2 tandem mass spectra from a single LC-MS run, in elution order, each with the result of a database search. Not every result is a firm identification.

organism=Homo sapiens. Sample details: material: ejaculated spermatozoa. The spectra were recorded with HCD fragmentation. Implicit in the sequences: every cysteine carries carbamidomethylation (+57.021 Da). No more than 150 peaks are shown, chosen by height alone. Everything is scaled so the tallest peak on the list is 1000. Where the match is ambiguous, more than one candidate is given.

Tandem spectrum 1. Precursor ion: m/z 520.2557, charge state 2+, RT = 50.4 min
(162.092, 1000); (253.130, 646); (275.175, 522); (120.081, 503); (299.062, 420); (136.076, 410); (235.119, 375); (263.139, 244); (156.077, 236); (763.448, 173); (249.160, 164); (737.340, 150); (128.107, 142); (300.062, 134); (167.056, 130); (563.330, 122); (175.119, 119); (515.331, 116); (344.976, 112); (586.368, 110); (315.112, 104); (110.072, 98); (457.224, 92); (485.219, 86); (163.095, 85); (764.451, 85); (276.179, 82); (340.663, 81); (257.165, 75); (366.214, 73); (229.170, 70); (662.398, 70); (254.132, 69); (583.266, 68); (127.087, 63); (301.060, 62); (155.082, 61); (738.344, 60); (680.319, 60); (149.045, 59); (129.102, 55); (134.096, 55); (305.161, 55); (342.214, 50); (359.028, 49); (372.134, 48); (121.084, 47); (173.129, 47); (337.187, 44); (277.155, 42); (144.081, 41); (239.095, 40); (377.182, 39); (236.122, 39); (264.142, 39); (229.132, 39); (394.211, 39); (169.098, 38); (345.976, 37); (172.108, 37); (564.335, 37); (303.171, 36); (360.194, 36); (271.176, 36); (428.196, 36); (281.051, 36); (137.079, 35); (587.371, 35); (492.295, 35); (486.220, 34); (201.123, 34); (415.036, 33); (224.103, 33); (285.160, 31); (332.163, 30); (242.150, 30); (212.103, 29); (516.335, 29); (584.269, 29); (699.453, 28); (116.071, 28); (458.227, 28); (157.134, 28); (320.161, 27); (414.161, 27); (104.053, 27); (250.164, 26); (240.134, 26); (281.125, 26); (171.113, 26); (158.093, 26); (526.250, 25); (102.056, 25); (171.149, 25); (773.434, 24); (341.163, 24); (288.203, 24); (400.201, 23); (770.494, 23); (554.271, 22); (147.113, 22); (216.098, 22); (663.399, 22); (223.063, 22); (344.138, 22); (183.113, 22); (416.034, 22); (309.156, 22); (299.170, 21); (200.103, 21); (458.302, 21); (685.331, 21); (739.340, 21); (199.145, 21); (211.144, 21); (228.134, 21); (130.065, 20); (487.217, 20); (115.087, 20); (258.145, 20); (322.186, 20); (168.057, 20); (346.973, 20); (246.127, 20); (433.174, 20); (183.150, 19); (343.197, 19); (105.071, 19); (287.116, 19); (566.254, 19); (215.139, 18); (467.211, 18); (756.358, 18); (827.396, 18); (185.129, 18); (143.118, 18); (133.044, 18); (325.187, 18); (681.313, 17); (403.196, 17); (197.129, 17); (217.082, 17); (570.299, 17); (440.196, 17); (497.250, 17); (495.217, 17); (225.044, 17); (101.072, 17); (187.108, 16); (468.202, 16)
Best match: (+42.01)-FIGPGCLPH (prob. 99%)
Modifications: acetylation on the N-terminus
Bond coverage: 7 of 8
Protein match: Acrosin (ACR, P10323)
Protein positions: 157-165
Residues whose order the peaks leave open: F1-I2
Interpreted peaks:
ion	m/z
immonium H	110.07
immonium F	120.08
immonium F isotope	121.08
int GP-CO	127.09
immonium C(cam)	133.04
int IG-CO	143.12
int GP	155.08
y(1)	156.08
a(1)	162.09
a(1) isotope	163.10
int IG	171.11
int LP-CO	183.15
int LP	211.14
int GPG	212.10
y(2)-H2O	235.12
y(2)-H2O isotope	236.12
y(2)	253.13
y(2) isotope	254.13
a(2)	275.18
a(2) isotope	276.18
b(2)-H2O	285.16
b(2)	303.17
int PGC	315.11
int IGPG	325.19
y(6)++	340.66
y(6)++ isotope	341.16
b(3)	360.19
y(3)	366.21
int GPGC	372.13
int PGCL	428.20
y(4)	526.25
y(5)	583.27
y(5) isotope	584.27
y(6)	680.32
y(7)	737.34
y(7) isotope	738.34

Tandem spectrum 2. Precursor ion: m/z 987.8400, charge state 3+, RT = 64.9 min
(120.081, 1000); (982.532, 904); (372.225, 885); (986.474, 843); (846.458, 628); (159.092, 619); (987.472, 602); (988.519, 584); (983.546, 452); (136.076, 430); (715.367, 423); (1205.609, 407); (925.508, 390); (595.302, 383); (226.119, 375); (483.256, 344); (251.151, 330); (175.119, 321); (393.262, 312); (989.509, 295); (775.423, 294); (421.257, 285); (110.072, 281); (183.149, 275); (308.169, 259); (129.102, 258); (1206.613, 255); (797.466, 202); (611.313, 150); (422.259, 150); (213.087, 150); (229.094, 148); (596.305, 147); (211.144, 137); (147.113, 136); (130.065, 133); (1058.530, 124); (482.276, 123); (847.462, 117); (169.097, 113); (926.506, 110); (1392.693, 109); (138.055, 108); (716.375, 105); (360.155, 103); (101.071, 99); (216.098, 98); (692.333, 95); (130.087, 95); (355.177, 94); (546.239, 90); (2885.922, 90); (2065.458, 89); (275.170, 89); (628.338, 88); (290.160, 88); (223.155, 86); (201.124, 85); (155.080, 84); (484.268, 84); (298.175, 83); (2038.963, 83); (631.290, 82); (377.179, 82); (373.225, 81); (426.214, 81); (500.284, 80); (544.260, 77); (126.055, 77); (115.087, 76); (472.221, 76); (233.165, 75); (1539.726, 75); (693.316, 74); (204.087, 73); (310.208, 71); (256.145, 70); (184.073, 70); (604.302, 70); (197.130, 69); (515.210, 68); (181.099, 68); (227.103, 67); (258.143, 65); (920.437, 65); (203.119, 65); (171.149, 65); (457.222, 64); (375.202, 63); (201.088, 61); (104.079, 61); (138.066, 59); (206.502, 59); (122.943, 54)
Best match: HLGLPWAAPDFWFLN(+0.98)NVGPISQQPQK (prob. 55%) / HLGLPWAAPDFWFLNN(+0.98)VGPISQQPQK (prob. 40%)
The peaks do not settle the modification site.
Protein match: Dynein regulatory complex protein 1 (DRC1, Q96MC2)
Protein positions: 427-452
Interpreted peaks, assuming the first:
ion	m/z
immonium Q	101.07
immonium H	110.07
immonium F	120.08
y(1)-H2O	129.10
y(1)-NH3	130.09
y(1)	147.11
int GP	155.08
immonium W	159.09
int AP	169.10
int LP-CO	183.15
int IS	201.12
int LP	211.14
int PD	213.09
int SQ	216.10
a(2)	223.16
int QP	226.12
b(2)	251.15
y(2)-NH3	258.14
y(2)	275.17
b(3)-H2O	290.16
int PIS	298.18
b(3)	308.17
int PWA	355.18
int PDF	360.16
y(3)	372.23
y(3) isotope	373.23
a(4)	393.26
b(4)	421.26
b(4) isotope	422.26
int PWAA	426.21
y(4)-NH3	483.26
y(4)	500.28
y(5)-NH3	611.31
y(5)	628.34
y(6)	715.37
y(6) isotope	716.38
b(7)	775.42
b(8)	846.46
b(8) isotope	847.46
y(8)	925.51
y(8) isotope	926.51
y(9)	982.53
b(10)	1058.53
b(11)	1205.61
b(11) isotope	1206.61